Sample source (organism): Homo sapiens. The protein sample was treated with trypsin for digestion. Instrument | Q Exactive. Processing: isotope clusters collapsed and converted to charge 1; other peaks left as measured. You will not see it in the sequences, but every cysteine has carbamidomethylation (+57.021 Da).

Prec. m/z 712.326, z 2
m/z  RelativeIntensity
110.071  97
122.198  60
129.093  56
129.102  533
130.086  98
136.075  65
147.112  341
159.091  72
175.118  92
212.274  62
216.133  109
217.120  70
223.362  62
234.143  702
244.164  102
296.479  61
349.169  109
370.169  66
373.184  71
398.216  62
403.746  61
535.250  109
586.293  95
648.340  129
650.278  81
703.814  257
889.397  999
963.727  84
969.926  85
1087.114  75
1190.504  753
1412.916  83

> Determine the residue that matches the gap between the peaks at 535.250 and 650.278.
Gap: 115.028 | Match: aspartate (D) | Residue mass: 115.027

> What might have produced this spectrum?
SREVNSTDWDSK (prob. 99%)

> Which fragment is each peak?
b(8): 889.397
b(10): 1190.504
y(2): 234.143
y(1)-H2O: 129.102
y(1): 147.112
parent-NH3^2: 703.814
y(4): 535.250
y(2)-H2O: 216.133
y(3): 349.169
y(1)-NH3: 130.086
b(5): 586.293
y(5): 650.278
imm. W: 159.091
b(3): 373.184
y(2)-NH3: 217.120

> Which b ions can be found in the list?
b3, b5, b8 and b10.

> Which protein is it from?
Charged multivesicular body protein 7 (CHMP7, Q8WUX9), residues 41 to 52.

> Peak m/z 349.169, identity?
mz=349.169; ion=y(3); description=the last 3 residues (DSK), charge 1+

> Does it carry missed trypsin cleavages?
The sequence shows 1: after R2.